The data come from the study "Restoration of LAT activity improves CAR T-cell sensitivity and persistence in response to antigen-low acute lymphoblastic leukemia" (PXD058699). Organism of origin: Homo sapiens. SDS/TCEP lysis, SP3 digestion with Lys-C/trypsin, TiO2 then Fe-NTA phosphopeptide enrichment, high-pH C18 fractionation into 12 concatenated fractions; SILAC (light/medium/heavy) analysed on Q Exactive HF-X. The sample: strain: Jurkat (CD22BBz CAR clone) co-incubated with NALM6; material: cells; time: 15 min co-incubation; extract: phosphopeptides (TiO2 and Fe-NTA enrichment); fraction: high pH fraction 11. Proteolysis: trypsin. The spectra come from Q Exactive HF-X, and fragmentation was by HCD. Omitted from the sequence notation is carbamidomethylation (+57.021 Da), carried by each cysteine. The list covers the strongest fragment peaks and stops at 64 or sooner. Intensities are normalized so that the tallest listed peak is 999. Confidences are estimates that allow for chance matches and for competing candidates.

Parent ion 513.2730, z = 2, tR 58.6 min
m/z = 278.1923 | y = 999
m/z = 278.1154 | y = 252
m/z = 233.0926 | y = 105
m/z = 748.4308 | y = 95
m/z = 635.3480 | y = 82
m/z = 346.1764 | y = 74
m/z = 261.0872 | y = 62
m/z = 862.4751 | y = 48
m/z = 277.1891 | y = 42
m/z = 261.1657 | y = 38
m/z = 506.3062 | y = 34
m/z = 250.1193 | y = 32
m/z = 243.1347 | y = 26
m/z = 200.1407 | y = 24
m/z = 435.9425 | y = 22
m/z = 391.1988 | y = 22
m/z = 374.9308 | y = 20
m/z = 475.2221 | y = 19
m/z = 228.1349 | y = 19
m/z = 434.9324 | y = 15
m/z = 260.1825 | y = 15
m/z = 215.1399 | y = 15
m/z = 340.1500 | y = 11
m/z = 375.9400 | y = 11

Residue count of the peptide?
8 amino acid residues.

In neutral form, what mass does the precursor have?
Take the m/z, subtract 1.00728, multiply what remains by 2, and you get 1024.531 Da.

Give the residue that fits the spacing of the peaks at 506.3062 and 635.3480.
The spacing of 129.0418 matches glutamate (E), whose residue mass is 129.0426.

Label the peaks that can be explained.
278.19 -> y2 +PR[Label:13C(6)]; 506.31 -> y4 +LD; 635.35 -> y5 +E; 748.43 -> y6 +I; 862.48 -> y7 +N; 278.12 -> b2 +YN; 391.20 -> b3 +I; 260.18 -> y2-H2O; 261.17 -> y2-NH3; 261.09 -> b2-NH3; 250.12 -> a2; 200.14 -> NI-CO internal; 215.14 -> IE-CO internal; 228.13 -> NI internal; 243.13 -> IE internal

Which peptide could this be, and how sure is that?
YNIELDPR[Label:13C(6)]
Probability correct: 0.99
Competing matches: none found

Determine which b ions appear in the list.
b2 and b3.